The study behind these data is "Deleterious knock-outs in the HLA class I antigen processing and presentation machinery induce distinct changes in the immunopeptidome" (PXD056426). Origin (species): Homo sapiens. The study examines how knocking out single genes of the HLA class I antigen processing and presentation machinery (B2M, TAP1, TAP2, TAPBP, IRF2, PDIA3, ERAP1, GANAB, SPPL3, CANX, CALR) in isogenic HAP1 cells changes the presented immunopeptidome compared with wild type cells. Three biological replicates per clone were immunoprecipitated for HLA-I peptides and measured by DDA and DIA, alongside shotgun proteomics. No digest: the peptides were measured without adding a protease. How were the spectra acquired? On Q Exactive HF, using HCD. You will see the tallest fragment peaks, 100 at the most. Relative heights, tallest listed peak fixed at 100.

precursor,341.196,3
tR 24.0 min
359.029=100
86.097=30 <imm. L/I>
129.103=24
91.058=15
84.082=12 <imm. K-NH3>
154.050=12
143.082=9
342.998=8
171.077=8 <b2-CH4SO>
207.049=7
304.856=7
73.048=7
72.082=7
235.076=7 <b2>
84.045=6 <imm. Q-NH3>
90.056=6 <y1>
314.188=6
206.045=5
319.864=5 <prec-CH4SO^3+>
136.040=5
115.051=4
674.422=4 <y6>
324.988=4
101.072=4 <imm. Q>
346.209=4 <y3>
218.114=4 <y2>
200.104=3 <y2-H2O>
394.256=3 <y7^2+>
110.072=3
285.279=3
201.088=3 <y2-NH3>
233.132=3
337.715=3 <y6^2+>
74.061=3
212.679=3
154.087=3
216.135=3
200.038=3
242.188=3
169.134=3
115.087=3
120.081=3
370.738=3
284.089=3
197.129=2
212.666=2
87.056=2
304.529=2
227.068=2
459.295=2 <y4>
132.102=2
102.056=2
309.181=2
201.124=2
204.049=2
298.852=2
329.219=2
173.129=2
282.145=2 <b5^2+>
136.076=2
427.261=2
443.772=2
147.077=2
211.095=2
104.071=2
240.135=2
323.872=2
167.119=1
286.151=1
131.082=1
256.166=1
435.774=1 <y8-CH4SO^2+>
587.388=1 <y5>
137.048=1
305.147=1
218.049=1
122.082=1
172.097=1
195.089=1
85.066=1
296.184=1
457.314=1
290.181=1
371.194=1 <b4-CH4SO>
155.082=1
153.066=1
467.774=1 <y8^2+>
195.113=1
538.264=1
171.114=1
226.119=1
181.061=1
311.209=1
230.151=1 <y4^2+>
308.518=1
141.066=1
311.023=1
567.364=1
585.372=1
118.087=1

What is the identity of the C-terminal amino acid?
A, alanine.

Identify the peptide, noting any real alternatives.
1) SM(ox)ISKLKQA	99%

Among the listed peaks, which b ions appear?
b2 and b5.

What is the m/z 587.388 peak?
That peak, m/z 587.388, is y5: the last 5 residues (KLKQA), charge 1+.